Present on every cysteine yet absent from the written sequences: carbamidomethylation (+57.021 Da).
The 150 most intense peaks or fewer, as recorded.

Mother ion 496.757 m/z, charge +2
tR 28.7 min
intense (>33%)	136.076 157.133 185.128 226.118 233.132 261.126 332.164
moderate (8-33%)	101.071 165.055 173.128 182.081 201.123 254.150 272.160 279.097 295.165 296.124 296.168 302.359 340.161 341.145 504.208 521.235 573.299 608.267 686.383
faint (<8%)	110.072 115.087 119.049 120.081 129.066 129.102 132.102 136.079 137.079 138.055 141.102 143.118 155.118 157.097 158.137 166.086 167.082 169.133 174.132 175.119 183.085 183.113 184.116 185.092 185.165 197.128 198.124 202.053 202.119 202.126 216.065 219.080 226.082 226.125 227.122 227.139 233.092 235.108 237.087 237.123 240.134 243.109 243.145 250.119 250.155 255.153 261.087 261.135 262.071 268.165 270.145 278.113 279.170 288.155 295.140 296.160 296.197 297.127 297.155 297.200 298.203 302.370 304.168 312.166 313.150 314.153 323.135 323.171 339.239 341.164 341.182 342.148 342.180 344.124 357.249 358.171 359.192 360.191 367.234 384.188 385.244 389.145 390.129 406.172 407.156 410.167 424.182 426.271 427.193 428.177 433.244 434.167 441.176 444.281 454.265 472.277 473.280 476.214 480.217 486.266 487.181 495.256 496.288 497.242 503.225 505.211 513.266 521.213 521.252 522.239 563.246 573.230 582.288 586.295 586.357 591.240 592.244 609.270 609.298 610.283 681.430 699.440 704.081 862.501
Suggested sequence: AISISPQNY [0.99]
Bonds covered: 7 of 8; Cleavage: one end was not made by the enzyme
Assignments:
101.071,Imm-Q
136.076,Imm-Y
137.079,Imm-Y M+1
157.133,a2
158.137,a2 M+1
182.081,y1
183.085,y1 M+1
185.128,b2
254.150,b3-H2O
255.153,b3-H2O M+1
270.145,internal SIS-H2O
272.160,b3
278.113,y2-H2O
279.097,y2-NH3
288.155,internal SIS
295.140,internal SPQ-H2O
296.124,y2
313.150,internal SPQ
340.161,internal PQN
341.164,internal PQN M+1
357.249,a4
367.234,b4-H2O
385.244,b4
406.172,y3-H2O
407.156,y3-NH3
424.182,y3
427.193,internal SPQN
444.281,a5
454.265,b5-H2O
472.277,b5
473.280,b5 M+1
503.225,y4-H2O
504.208,y4-NH3
505.211,y4-NH3 M+1
521.235,y4
522.239,y4 M+1
591.240,y5-NH3
592.244,y5-NH3 M+1
608.267,y5
609.270,y5 M+1

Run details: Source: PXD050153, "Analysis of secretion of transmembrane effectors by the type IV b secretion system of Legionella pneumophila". The analysed material came from Legionella pneumophila. Protein cleavage by trypsin. Instrument used: Q Exactive. Fragmentation used: HCD.